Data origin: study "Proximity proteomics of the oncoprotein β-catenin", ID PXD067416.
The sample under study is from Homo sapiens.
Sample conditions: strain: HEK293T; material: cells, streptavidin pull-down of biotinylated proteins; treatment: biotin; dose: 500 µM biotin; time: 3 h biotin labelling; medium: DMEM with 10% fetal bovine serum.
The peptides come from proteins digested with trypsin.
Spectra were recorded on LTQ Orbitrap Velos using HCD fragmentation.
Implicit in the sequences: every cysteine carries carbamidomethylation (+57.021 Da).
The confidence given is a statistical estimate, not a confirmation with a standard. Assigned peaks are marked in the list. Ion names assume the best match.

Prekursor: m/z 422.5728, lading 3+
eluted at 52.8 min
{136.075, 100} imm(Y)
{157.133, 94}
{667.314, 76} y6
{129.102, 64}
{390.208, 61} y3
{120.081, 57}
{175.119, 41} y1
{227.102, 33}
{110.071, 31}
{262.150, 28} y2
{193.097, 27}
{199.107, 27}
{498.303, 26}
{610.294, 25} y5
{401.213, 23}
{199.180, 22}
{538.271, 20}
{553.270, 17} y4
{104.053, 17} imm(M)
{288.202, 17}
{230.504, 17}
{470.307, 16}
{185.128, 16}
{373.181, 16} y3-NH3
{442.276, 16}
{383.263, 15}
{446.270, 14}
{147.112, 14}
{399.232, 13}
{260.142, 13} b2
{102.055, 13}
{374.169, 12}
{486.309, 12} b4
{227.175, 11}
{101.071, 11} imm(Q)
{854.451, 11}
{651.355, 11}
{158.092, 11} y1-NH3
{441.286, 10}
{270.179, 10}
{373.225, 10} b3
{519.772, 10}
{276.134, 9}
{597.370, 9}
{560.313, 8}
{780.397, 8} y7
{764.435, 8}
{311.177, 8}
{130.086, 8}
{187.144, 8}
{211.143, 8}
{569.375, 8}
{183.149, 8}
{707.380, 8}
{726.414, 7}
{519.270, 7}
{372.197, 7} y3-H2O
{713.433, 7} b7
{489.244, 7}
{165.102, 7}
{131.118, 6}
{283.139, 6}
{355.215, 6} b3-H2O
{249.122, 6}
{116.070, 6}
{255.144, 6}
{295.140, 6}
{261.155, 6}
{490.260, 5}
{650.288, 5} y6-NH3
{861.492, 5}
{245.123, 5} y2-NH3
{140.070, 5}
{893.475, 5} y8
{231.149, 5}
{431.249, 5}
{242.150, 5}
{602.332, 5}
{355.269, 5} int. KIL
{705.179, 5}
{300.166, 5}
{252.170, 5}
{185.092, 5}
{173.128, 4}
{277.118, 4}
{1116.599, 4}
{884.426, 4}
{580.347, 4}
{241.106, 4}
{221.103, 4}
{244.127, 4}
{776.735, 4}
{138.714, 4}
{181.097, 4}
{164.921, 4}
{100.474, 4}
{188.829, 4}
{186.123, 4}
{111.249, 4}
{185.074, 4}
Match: MKILLGGYQSR
Assignment confidence: 99%
Modified residues: none
Monoisotopic mass: 1264.6962 Da
Mass error: +0.3 ppm
Intensity explained: 34%
From protein: Cell division cycle 5-like protein (CDC5L, Q99459)
Position in protein: 717-727
Probably mixed in: LREVVETPLLHPER, charge 4, m/z 422.74; its peaks: b3 399.232, y3 401.213, b4 498.303, y4 538.271, b5 597.370, y5 651.355, b6 726.414, y6 764.435, y7 861.492